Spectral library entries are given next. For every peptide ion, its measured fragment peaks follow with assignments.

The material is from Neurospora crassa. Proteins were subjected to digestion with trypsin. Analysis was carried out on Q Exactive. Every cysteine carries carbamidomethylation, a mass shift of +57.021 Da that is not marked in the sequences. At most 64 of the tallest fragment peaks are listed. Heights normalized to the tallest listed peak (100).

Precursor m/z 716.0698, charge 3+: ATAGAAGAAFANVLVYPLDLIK
110.071	12	?
120.081	84	immonium F
129.066	9	internal AG
129.102	32	y1-H2O
130.086	14	y1-NH3
136.076	69	immonium Y
145.097	18	a2
147.113	27	y1
155.082	26	b2-H2O
173.092	27	b2
175.119	15	?
183.149	17	internal PL-CO
184.073	34	?
185.165	36	internal VL-CO
186.088	16	internal AN
186.123	11	?
191.118	11	internal AF-CO
199.180	11	?
200.103	17	internal AGA
201.123	23	internal LD-CO
211.144	19	internal PL
213.160	25	internal VL
217.134	10	?
219.113	16	internal AF
226.119	25	b3-H2O
229.118	18	internal LD
271.140	14	internal AGAA
274.188	15	?
283.141	14	b4-H2O
301.150	9	b4
326.171	89	internal PLD
327.170	19	?
333.156	11	internal FAN
342.206	13	?
344.194	11	a5
349.725	11	y6++
354.177	27	b5-H2O
372.188	13	b5
373.280	16	y3
399.198	11	?
411.260	23	?
425.214	19	b6-H2O
439.255	70	internal PLDL
482.236	14	b7-H2O
488.308	21	y4
489.237	24	internal YPLD
524.345	13	?
552.340	26	internal PLDLI
553.270	18	b8-H2O
571.282	14	b8
574.325	13	?
602.316	15	?
624.308	23	b9-H2O
642.322	21	b9
698.446	100	y6
701.391	9	?
771.375	15	b10-H2O
789.385	17	b10
842.412	12	b11-H2O
860.426	12	b11
861.511	69	y7
960.580	45	y8
974.465	16	b12
1073.643	20	?
Confidence in the match: high

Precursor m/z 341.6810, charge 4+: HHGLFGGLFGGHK
103.055	4	?
110.072	26	immonium H
120.081	100	immonium F
129.102	9	y1-H2O
130.065	2	?
130.086	3	y1-NH3
138.066	3	b2++
138.091	2	?
143.118	5	?
147.113	4	y1
156.077	3	?
167.093	2	internal HG-CO
175.119	6	?
177.102	2	internal FG-CO
183.149	4	?
195.088	5	internal HG
197.165	3	?
199.180	2	?
201.124	4	?
205.097	3	internal FG
209.121	8	?
211.144	2	?
224.115	2	?
228.135	2	internal GGL
229.117	2	?
234.098	4	?
243.136	2	?
244.165	3	?
252.109	7	internal GGH
258.098	3	?
261.148	3	?
262.120	2	internal FGG
266.162	3	y2-H2O
270.120	4	?
275.125	9	b2
282.655	3	?
284.171	4	y2
306.156	2	?
314.136	11	b3-H2O
318.683	2	?
323.018	3	?
323.202	3	?
323.246	2	?
324.219	2	?
325.162	6	b6++
332.146	6	b3
337.259	2	?
339.676	2	?
353.675	3	b7++
355.270	3	?
371.181	3	?
380.203	3	y4-H2O
385.257	3	?
398.214	14	y4
399.172	2	?
417.189	2	?
417.239	2	?
445.230	9	b4
486.326	2	?
499.299	8	?
545.283	8	y5
678.345	2	a7
688.331	3	b7-H2O
706.341	8	b7
Confidence in the match: high